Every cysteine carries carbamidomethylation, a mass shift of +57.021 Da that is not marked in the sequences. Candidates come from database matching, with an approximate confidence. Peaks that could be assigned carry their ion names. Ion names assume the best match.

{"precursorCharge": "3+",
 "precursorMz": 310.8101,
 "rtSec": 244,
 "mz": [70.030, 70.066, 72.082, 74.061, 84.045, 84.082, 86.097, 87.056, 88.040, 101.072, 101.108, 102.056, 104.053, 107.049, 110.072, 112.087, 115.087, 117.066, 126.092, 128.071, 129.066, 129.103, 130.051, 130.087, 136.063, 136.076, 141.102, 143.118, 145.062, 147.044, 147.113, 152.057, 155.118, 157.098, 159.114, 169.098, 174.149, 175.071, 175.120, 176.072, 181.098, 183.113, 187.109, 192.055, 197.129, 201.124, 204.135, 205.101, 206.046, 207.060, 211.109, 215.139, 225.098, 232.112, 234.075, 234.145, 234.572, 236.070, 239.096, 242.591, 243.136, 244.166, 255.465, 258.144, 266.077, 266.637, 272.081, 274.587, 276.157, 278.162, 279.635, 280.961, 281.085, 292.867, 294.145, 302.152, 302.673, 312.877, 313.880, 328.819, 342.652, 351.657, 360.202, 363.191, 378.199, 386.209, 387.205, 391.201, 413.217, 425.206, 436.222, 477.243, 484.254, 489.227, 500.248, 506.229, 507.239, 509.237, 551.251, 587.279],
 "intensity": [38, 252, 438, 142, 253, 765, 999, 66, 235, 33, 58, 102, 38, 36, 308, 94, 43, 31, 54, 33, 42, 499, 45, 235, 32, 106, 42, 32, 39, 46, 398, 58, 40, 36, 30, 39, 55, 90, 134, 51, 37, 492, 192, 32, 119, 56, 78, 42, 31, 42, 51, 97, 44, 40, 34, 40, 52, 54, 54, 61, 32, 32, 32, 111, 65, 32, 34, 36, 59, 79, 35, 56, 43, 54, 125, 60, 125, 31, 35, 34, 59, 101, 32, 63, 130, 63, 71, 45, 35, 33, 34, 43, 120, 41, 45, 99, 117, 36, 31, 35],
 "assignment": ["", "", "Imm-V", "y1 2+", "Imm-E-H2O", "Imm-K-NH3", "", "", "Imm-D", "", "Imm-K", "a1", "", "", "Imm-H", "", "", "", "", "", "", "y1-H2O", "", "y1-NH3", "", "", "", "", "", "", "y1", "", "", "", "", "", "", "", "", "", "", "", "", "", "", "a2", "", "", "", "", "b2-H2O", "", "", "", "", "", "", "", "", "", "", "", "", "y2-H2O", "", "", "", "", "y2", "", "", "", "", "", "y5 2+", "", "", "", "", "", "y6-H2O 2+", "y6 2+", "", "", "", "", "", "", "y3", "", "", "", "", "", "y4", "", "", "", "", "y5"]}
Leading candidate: EVDSSHEK (prob. 99%)
Mods: none; Elemental formula: C37H59N11O17; Explained intensity: 41%; Backbone bonds with an ion: 6 of 7; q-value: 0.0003; Neutral mass: 929.408 Da

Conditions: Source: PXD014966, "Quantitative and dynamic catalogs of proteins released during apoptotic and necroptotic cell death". In terms of species, the sample is from Homo sapiens. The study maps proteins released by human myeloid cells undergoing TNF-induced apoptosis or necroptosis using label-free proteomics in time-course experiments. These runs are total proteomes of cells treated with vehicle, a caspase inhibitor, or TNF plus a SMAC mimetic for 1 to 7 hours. Conditions of this sample: time: 7 h; method: label-free. Digestion of the proteins employed trypsin. The method of fragmentation was HCD.